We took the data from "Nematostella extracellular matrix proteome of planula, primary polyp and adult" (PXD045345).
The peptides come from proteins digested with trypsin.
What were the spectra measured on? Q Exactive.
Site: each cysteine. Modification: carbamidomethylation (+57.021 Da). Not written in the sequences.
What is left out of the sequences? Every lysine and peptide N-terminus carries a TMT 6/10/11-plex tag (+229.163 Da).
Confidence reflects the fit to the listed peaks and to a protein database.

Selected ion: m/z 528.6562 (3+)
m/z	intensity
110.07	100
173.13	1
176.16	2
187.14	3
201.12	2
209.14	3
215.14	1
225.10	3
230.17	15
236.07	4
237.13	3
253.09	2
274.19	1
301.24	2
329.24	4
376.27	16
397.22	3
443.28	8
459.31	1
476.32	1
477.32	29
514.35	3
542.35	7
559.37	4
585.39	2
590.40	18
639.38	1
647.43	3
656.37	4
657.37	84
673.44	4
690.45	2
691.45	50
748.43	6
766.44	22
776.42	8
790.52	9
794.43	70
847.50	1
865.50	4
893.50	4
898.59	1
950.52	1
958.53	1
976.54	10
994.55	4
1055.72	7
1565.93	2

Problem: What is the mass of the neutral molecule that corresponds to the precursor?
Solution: Multiplying (m/z − 1.00728) by 3 gives a neutral mass of 1582.947 Da.

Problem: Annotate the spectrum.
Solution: 376.27 (y1 +K) | 477.32 (y2 +T) | 590.40 (y3 +L) | 691.45 (y4 +T) | 790.52 (y5 +V) | 329.24 (b1 +V) | 443.28 (b2 +N) | 542.35 (b3 +V) | 657.37 (b4 +D) | 794.43 (b5 +H) | 893.50 (b6 +V) | 994.55 (b7 +T) | 459.31 (y2-H2O) | 673.44 (y4-H2O) | 776.42 (b5-H2O) | 976.54 (b7-H2O) | 301.24 (a1) | 514.35 (a3) | 766.44 (a5) | 865.50 (a6) | 173.13 (int. VT-CO) | 187.14 (int. TL-CO) | 201.12 (int. VT) | 209.14 (int. HV-CO) | 215.14 (int. TL) | 225.10 (int. DH-CO) | 237.13 (int. HV) | 253.09 (int. DH) | 110.07 (imm. H) | 230.17 (cleaved tag)

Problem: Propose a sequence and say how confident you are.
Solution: {"VNVDHVTLTK": "99%"}

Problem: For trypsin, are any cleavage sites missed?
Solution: No.